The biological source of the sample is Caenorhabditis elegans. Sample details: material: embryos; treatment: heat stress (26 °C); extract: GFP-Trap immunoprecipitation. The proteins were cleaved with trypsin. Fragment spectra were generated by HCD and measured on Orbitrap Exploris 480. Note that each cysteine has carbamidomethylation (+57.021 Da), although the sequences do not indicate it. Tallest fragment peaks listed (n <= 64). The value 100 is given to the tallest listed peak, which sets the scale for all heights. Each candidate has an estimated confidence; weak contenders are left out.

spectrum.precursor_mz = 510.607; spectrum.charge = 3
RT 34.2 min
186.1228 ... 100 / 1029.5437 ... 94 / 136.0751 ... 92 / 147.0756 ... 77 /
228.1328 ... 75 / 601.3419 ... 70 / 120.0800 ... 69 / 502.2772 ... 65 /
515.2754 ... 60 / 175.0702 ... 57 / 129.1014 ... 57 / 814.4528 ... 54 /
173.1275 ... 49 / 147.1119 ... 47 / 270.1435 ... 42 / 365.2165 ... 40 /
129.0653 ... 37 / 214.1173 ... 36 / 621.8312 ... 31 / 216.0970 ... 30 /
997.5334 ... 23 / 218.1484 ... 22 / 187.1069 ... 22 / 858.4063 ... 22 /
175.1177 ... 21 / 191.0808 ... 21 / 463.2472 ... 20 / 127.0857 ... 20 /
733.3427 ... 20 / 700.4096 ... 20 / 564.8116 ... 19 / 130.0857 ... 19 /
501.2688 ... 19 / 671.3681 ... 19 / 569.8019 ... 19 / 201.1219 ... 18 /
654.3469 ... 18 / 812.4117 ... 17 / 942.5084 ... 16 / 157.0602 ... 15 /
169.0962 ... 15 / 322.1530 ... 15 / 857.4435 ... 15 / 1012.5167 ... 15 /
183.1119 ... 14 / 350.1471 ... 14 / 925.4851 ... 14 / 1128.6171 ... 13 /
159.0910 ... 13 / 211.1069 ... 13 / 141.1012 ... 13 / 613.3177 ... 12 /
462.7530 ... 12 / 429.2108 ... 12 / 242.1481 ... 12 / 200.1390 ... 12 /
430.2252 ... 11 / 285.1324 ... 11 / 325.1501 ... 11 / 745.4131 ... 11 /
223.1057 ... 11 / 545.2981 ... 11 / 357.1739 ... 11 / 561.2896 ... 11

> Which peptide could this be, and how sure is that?
SSLNVSQNVVHFAK, probability 99%

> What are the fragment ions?
120.08  imm(F)
129.10  y(1)-H2O
130.09  y(1)-NH3
147.08  a(2)
147.11  y(1)
157.06  b(2)-H2O
169.10  int VS-H2O
175.07  b(2)
183.11  y(3) 2+
186.12  int NV-CO
187.11  int VS
200.14  y(2)-H2O
201.12  y(2)-NH3
214.12  int NV
216.10  int SQ
218.15  y(2)
228.13  int LN
270.14  b(3)-H2O
285.13  int HF
365.22  y(3)
463.25  y(8)-NH3 2+
501.27  b(5)
502.28  y(4)
515.28  y(9) 2+
564.81  y(10) 2+
601.34  y(5)
613.32  y(11)-NH3 2+
621.83  y(11) 2+
700.41  y(6)
814.45  y(7)
925.49  y(8)-NH3
942.51  y(8)
1012.52  y(9)-NH3
1029.54  y(9)
1128.62  y(10)